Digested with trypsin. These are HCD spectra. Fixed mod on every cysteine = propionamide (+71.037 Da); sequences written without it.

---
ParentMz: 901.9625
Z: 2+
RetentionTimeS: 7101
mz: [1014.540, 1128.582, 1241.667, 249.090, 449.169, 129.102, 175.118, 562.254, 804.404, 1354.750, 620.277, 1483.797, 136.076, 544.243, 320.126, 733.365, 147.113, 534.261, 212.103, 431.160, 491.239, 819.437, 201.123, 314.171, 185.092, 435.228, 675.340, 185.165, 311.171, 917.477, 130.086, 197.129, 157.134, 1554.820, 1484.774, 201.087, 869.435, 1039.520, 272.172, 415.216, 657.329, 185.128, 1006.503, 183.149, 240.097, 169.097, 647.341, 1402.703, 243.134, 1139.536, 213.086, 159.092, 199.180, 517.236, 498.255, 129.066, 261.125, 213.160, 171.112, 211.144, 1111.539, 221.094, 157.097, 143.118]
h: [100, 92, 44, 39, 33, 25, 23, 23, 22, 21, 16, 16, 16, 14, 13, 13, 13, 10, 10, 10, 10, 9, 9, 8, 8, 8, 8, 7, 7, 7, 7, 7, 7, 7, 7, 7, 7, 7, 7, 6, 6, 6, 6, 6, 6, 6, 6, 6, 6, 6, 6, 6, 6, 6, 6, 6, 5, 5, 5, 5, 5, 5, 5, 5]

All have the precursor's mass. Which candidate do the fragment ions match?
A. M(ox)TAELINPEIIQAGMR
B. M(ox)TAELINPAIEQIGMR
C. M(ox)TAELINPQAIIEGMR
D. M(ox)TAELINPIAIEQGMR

It's D: M(ox)TAELINPIAIEQGMR. The counts of b and y ions that match are 13 for A, 14 for B, 13 for C and 17 for D.

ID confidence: high
Peak assignments:
- 157.13: int. IA-CO
- 175.12: y_1
- 183.15: int. PI-CO
- 185.09: b_2-CH4SO
- 185.13: int. IA
- 201.09: int. AE
- 211.14: int. PI
- 212.10: int. NP
- 221.09: a_2
- 243.13: int. EL
- 249.09: b_2
- 314.17: int. AEL
- 320.13: b_3
- 415.22: int. TAEL
- 431.16: b_4-H2O
- 449.17: b_4
- 491.24: y_4
- 498.26: b_5-CH4SO
- 534.26: a_5
- 544.24: b_5-H2O
- 562.25: b_5
- 620.28: y_5
- 647.34: a_6
- 657.33: b_6-H2O
- 675.34: b_6
- 733.37: y_6
- 804.40: y_7
- 819.44: y_15-H2O^2+
- 917.48: y_8
- 1014.54: y_9
- 1128.58: y_10
- 1241.67: y_11
- 1354.75: y_12
- 1483.80: y_13
- 1554.82: y_14